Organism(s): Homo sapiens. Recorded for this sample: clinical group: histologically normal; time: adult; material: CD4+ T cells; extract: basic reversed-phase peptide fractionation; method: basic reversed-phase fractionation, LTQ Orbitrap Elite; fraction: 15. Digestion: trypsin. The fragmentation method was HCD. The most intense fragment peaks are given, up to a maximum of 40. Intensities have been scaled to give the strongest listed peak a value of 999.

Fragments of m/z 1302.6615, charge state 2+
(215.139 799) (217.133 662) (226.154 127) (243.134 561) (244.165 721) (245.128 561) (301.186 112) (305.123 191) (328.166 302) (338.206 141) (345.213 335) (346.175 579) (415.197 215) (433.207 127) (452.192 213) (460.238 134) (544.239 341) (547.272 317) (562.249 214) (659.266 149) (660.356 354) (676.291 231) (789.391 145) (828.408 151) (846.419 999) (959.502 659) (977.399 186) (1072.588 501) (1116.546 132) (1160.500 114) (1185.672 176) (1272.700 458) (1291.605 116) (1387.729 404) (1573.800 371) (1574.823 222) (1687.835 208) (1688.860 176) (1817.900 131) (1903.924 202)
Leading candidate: EILPFTSENWDSLLLGELSDTPK [99%]
Modifications: none
Elemental formula: C118H182N26O40
Calculated monoisotopic mass: 2603.3007 Da
Precursor error: +3.0 ppm
Protein: PHD finger protein 1 (PHF1, O43189)
Position in protein: 276-298
Species: Homo sapiens
Order not shown by the fragments: E1-I2, L3-T6, S7-N9, P22-K23
Labelled peaks: 244.17 (y2), 345.21 (y3), 460.24 (y4), 547.27 (y5), 660.36 (y6), 789.39 (y7), 846.42 (y8), 959.50 (y9), 1072.59 (y10), 1185.67 (y11), 1272.70 (y12), 1387.73 (y13), 1573.80 (y14), 1903.92 (y17), 243.13 (b2), 226.15 (y2-H2O), 828.41 (y8-H2O), 1116.55 (y20-NH3²⁺), 338.21 (b3-H2O), 215.14 (a2), 217.13 (PF-CO internal), 245.13 (PF internal), 328.17 (PFT-H2O internal), 346.18 (PFT internal), 433.21 (PFTS internal), 562.25 (PFTSE internal), 676.29 (PFTSEN internal)